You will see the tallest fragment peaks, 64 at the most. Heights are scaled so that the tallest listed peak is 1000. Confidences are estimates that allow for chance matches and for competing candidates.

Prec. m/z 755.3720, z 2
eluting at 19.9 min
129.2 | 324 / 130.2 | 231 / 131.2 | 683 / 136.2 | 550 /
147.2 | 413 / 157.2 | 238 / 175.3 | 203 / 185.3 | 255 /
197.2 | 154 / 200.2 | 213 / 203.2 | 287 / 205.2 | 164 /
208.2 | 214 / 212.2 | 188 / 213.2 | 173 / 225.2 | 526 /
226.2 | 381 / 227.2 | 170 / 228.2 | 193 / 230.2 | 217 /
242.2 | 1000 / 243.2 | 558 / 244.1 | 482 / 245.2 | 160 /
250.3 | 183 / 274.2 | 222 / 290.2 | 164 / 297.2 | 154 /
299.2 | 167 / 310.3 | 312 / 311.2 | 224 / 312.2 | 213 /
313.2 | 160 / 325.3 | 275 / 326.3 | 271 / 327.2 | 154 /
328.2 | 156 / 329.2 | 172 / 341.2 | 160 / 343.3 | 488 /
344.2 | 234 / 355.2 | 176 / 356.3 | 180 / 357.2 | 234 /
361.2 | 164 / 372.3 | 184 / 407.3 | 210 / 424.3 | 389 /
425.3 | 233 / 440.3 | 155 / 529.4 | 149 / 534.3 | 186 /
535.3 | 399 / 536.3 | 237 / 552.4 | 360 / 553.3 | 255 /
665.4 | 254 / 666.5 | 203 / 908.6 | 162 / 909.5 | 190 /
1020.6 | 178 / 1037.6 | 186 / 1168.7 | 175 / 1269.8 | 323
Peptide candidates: {"IQTMQNEIQNYK": "almost certain"}
Formula: C64H104N18O22S | Theoretical neutral mass: 1508.7293 Da | Observed mass: 1508.729 Da
Ions assigned: y(1)-18 = 129.2; Y immonium = 136.2; y(1) = 147.2; b(2)-17 = 225.2; b(2) = 242.2; y(2) = 310.3; b(3)-18 = 325.3; b(3) = 343.3; y(3)-17 = 407.3; y(3) = 424.3; y(4)-18 = 534.3; y(4)-17 = 535.3; y(4) = 552.4; y(5) = 665.4; y(7) = 908.6

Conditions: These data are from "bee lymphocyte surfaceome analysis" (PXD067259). Sampled organism(s): Apis mellifera. Experimental condition: material: hemocytes; extract: cell-surface tryptic shaving peptides. The proteins had been digested by trypsin. MS2 spectra: HCD, acquired on Orbitrap Exploris 240. Fragment tolerance: 0.5 m/z.